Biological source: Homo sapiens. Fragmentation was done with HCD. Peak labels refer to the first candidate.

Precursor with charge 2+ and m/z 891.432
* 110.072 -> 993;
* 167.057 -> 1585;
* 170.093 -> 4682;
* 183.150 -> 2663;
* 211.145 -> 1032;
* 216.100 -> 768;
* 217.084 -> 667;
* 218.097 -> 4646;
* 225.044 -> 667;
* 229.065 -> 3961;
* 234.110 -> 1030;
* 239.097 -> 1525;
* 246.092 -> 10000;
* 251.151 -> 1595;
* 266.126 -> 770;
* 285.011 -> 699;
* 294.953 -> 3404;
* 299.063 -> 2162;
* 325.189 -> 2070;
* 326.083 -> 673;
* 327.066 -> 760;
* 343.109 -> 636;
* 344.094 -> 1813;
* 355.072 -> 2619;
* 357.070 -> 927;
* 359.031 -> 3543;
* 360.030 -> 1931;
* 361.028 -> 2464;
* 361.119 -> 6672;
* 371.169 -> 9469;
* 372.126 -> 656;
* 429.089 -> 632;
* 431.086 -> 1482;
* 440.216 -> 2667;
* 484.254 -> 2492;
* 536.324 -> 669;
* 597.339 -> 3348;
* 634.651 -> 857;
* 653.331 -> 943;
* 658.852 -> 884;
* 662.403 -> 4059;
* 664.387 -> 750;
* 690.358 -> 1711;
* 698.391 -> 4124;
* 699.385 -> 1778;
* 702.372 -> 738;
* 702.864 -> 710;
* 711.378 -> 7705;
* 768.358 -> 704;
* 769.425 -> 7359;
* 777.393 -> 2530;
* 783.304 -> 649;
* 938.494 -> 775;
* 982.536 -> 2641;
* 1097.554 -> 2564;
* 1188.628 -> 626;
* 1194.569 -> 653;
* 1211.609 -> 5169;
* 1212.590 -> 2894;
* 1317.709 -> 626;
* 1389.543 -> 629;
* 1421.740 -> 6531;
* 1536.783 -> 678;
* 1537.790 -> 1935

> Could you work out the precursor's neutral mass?
Result 1780.849 Da; calc: (m/z − 1.00728) × 2.

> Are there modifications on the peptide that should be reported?
No modification to report.

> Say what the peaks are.
234.110 y_2; 371.169 y_3; 484.254 y_4; 597.339 y_5; 698.391 y_6; 769.425 y_7; 982.536 y_9; 1211.609 y_11; 1421.740 y_13; 711.378 y_13(2+); 1536.783 y_14; 246.092 b_2; 361.119 b_3; 216.100 y_2-H2O; 217.084 y_2-NH3; 702.372 y_13-H2O(2+); 702.864 y_13-NH3(2+); 229.065 b_2-NH3; 343.109 b_3-H2O; 344.094 b_3-NH3; 783.304 b_7-NH3; 218.097 a_2; 183.150 int. PL-CO; 211.145 int. PL; 251.151 int. LH; 266.126 int. HQ; 325.189 int. PLN; 440.216 int. DPLN; 653.331 int. PLNDNV; 110.072 immonium H

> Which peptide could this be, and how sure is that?
  NMDPLNDNVATLLHQS, 99%

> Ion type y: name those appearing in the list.
y2, y3, y4, y5, y6, y7, y9, y11, y13 and y14.

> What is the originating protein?
Myosin-10 (MYH10, P35580), residues 595 to 610.

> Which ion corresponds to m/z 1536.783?
Assignment for m/z 1536.783: y_14, i.e. the last 14 residues (DPLNDNVATLLHQS), charge 1+.

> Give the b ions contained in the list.
b2 and b3.